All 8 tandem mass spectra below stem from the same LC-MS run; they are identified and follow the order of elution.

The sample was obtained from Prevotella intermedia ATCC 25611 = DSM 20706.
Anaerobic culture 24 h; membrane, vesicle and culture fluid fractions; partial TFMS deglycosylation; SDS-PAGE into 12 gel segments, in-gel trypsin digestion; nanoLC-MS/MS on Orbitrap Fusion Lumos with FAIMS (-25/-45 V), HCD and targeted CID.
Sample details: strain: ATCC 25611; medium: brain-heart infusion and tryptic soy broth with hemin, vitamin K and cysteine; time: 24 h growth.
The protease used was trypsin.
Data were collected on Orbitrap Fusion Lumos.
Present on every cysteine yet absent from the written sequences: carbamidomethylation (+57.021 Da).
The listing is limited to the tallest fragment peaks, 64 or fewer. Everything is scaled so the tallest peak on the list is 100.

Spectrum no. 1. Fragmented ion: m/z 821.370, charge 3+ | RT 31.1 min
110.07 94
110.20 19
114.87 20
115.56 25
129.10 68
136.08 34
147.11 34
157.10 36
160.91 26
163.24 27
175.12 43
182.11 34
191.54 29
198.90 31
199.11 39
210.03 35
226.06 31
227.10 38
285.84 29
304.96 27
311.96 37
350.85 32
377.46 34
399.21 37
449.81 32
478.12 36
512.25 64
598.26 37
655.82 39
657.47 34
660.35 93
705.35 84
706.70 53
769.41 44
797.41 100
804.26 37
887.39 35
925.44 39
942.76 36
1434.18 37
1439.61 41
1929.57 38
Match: RGVEAFHPEWTSENCIQCNK, probability 0.90
Intensity explained: 35%
Annotation: {"110.07": "immonium H", "129.10": "y1-H2O", "147.11": "y1", "399.21": "b7++", "512.25": "b9++", "655.82": "b11++", "660.35": "b6", "769.41": "a7", "797.41": "b7", "1439.61": "y11"}

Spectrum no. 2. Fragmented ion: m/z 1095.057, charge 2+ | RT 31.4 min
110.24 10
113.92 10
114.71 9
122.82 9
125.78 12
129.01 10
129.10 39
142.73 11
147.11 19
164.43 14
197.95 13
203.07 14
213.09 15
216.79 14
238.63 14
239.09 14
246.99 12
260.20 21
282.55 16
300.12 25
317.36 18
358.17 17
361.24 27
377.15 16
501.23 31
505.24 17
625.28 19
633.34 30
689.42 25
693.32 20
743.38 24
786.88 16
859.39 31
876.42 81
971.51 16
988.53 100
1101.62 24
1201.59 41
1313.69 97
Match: KNDFKQDPDIPSDVQTTLK, probability 0.99
Intensity explained: 72%
Annotation: {"129.10": "y1-H2O", "147.11": "y1", "213.09": "int. DP", "260.20": "y2", "300.12": "int. PSD", "358.17": "b3", "361.24": "y3", "377.15": "int. NDF", "505.24": "b4", "625.28": "int. PDIPSD", "633.34": "b5", "689.42": "y6", "743.38": "b6-H2O", "859.39": "b7-NH3", "876.42": "b7", "971.51": "y9-NH3", "988.53": "y9", "1101.62": "y10", "1201.59": "b10", "1313.69": "y12"}

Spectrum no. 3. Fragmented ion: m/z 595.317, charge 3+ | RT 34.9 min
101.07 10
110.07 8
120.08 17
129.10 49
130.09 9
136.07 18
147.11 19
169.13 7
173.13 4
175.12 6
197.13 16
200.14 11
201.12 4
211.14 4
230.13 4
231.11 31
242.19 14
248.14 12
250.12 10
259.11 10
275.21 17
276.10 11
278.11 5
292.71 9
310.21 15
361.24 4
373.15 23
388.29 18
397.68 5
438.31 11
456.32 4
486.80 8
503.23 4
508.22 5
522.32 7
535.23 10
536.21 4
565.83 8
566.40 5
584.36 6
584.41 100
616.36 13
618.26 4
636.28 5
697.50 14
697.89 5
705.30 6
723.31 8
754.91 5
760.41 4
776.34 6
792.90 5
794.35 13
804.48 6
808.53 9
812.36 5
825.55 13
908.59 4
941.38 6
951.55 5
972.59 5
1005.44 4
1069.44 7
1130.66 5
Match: QFNYTSAM(ox)QIPVLKK, probability 0.99
Intensity explained: 81%
Annotation: {"101.07": "a1", "120.08": "immonium F", "129.10": "y1-H2O", "130.09": "y1-NH3", "136.07": "immonium Y", "147.11": "y1", "169.13": "int. PV-CO", "197.13": "int. PV", "211.14": "int. IP", "242.19": "int. LK", "248.14": "a2", "250.12": "int. NY-CO", "259.11": "b2-NH3", "275.21": "y2", "276.10": "int. M(ox)Q", "278.11": "int. NY", "292.71": "y5++", "310.21": "int. IPV", "373.15": "b3-NH3", "388.29": "y3", "438.31": "int. PVLK", "486.80": "y8++", "522.32": "y9++", "535.23": "b4-H2O", "536.21": "b4-NH3", "565.83": "y10++", "584.36": "y11-CH4SO++", "584.41": "y5", "616.36": "y11++", "636.28": "b5-H2O", "697.50": "y6", "697.89": "y12++", "723.31": "b6-H2O", "754.91": "y13++", "794.35": "b7-H2O", "808.53": "y7-NH3", "812.36": "b7", "825.55": "y7", "908.59": "y8-CH4SO", "941.38": "b8-H2O", "972.59": "y8", "1069.44": "b9-H2O", "1130.66": "y10"}

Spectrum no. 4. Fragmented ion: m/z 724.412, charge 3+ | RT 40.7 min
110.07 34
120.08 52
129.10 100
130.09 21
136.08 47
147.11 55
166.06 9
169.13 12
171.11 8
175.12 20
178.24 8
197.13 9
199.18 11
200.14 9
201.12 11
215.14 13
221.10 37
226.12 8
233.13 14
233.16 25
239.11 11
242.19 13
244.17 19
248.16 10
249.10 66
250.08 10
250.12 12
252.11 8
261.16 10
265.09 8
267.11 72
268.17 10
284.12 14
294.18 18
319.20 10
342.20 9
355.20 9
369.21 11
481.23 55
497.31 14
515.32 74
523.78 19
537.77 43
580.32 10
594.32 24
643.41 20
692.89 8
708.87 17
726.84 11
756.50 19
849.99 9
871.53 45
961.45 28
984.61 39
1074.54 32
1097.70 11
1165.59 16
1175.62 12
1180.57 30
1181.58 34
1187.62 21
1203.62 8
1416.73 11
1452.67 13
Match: KAFQHAYDLLLDIKPVATK, probability 0.99
Intensity explained: 59%
Annotation: {"110.07": "immonium H", "120.08": "immonium F", "129.10": "y1-H2O", "130.09": "y1-NH3", "136.08": "immonium Y", "147.11": "y1", "169.13": "int. PV-CO", "171.11": "int. VA", "197.13": "int. PV", "200.14": "b2", "201.12": "y4-NH3++", "242.19": "int. IK", "248.16": "y2", "268.17": "int. PVA", "319.20": "y3", "342.20": "int. DLL", "369.21": "int. PVAT", "481.23": "b8++", "497.31": "y5-H2O", "515.32": "y5", "537.77": "b9++", "594.32": "b10++", "643.41": "y6", "756.50": "y7", "871.53": "y8", "961.45": "b8", "984.61": "y9", "1074.54": "b9", "1097.70": "y10", "1187.62": "b10"}

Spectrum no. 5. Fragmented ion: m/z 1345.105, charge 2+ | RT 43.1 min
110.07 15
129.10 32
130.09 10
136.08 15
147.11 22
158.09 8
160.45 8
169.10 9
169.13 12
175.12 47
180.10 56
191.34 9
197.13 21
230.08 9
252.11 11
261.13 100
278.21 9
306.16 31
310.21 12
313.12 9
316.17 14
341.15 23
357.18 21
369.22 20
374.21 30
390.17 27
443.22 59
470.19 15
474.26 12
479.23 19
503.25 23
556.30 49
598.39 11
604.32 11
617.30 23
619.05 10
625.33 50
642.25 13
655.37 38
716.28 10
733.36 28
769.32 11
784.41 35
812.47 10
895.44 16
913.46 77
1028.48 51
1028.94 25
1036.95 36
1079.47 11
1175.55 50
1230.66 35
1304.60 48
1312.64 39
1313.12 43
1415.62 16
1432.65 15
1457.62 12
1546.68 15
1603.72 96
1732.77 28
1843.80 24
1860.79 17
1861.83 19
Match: IM(ox)LENPDQEGNQEFDEEVLHMR, probability 0.90
Intensity explained: 62%
Annotation: {"110.07": "immonium H", "158.09": "y1-NH3", "175.12": "y1", "197.13": "b2-CH4SO", "261.13": "b2", "306.16": "y2", "310.21": "b3-CH4SO", "341.15": "int. ENP", "357.18": "int. LEN", "374.21": "b3", "390.17": "int. M(ox)LE", "443.22": "y3", "470.19": "int. PDQE", "503.25": "b4", "556.30": "y4", "617.30": "b5", "655.37": "y5", "784.41": "y6", "895.44": "y7-H2O", "913.46": "y7", "1028.48": "y8", "1036.95": "y17++", "1175.55": "y9", "1304.60": "y10", "1415.62": "y11-NH3", "1432.65": "y11", "1603.72": "y13", "1732.77": "y14", "1843.80": "y15-NH3"}

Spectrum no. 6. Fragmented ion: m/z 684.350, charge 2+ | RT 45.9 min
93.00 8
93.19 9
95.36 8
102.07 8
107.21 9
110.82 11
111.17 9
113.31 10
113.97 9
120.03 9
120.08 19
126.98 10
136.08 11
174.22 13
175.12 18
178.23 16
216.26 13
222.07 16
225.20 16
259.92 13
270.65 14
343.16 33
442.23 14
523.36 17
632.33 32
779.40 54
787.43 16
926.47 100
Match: IDNVFFATVEGR, probability 0.90
Intensity explained: 52%
Annotation: {"120.08": "immonium F", "175.12": "y1", "343.16": "b3", "442.23": "b4", "632.33": "y6", "779.40": "y7", "926.47": "y8"}

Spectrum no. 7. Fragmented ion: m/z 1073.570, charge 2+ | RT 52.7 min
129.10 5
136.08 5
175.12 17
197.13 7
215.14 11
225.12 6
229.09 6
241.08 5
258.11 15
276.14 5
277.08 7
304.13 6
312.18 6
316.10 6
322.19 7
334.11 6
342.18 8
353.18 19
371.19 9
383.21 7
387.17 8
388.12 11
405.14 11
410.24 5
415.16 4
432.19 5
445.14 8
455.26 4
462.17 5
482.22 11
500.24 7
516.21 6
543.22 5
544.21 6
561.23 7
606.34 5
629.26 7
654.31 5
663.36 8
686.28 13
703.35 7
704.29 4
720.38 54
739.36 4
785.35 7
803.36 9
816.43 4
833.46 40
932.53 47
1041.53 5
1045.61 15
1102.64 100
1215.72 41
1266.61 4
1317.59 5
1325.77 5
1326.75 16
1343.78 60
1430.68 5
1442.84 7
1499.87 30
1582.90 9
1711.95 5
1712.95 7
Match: EIQEM(ox)GVQIGIVIGGGNIFR, probability 0.99
Intensity explained: 83%
Annotation: {"175.12": "y1", "215.14": "a2", "225.12": "b2-H2O", "229.09": "int. GGN", "258.11": "int. QE", "277.08": "int. EM(ox)", "304.13": "int. M(ox)GV", "316.10": "int. EM(ox)G-H2O", "322.19": "y2", "334.11": "int. EM(ox)G", "342.18": "int. GGNI", "353.18": "b3-H2O", "371.19": "b3", "405.14": "int. QEM(ox)", "432.19": "int. M(ox)GVQ", "462.17": "int. QEM(ox)G", "482.22": "b4-H2O", "500.24": "b4", "606.34": "y5", "629.26": "b5-H2O", "663.36": "y6", "686.28": "b6-H2O", "703.35": "y7-NH3", "704.29": "b6", "720.38": "y7", "739.36": "b7-CH4SO", "785.35": "b7-H2O", "803.36": "b7", "816.43": "y8-NH3", "833.46": "y8", "932.53": "y9", "1045.61": "y10", "1102.64": "y11", "1215.72": "y12", "1326.75": "y13-NH3", "1343.78": "y13", "1442.84": "y14", "1499.87": "y15", "1582.90": "y16-CH4SO", "1711.95": "y17-CH4SO", "1712.95": "y17-CH4SO isotope"}

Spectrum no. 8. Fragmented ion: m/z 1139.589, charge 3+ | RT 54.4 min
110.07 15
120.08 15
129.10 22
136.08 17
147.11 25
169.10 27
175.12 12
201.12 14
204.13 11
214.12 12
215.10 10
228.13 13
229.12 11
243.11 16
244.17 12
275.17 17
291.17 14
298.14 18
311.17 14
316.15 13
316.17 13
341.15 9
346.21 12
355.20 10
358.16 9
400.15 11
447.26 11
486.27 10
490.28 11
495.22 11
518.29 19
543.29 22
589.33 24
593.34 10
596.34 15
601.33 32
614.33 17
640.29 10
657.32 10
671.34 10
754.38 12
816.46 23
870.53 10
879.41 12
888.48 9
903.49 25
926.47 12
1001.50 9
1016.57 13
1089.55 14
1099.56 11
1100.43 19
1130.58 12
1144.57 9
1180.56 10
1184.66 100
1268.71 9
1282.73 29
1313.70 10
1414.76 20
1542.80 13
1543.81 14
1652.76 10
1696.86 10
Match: VSEVNQITFAAPAFVQATGATEPALSGAVAATAAGK, probability 0.90
Intensity explained: 61%
Annotation: {"120.08": "immonium F", "129.10": "y1-H2O", "147.11": "y1", "169.10": "b2-H2O", "201.12": "int. LS", "204.13": "y2", "214.12": "int. VN", "228.13": "int. VQ", "229.12": "int. EV", "243.11": "int. NQ", "275.17": "y3", "298.14": "b3-H2O", "311.17": "int. AAPA", "316.15": "b3", "316.17": "int. PAF", "346.21": "y4", "447.26": "y5", "518.29": "y6", "543.29": "int. PAFVQ", "589.33": "y7", "614.33": "int. PAFVQA", "640.29": "b6-NH3", "657.32": "b6", "816.46": "y10", "903.49": "y11", "1001.50": "b9-NH3", "1016.57": "y12", "1089.55": "b10", "1184.66": "y14", "1313.70": "y15", "1414.76": "y16", "1542.80": "y18", "1543.81": "y18 isotope"}